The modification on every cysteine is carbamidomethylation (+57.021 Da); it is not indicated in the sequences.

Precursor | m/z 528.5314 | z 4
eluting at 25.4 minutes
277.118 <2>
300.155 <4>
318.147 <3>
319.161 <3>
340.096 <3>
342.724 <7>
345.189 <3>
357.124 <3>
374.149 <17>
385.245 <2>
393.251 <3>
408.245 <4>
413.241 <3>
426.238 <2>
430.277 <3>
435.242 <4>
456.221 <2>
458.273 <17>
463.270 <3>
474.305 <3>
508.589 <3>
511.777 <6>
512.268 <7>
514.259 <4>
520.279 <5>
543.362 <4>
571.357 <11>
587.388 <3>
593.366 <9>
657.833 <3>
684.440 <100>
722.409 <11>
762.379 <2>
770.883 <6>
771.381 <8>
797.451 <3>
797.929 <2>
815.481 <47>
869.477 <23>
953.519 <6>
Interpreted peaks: 319.161 -> y3 +N[+0.9840]GK; 456.221 -> y4 +H; 657.833 -> y12++; 770.883 -> y14++ +PE; 514.259 -> y14+++; 345.189 -> b3 +RST; 458.273 -> b4 +I; 571.357 -> b5 +L; 797.451 -> b7 +PE; 430.277 -> a4; 543.362 -> a5; 771.381 -> y14++ iso1
Peptide matches: {"RSTILPEFVGHTFAVHN[+0.9840]GK": "fair"}

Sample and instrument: The sample under study is from Myxococcus xanthus DK 1622. The sample: strain: DK1622 background; material: cells. Peptides were generated by digestion with trypsin. For these measurements the instrument was Orbitrap Exploris 480 and fragmentation was done by HCD.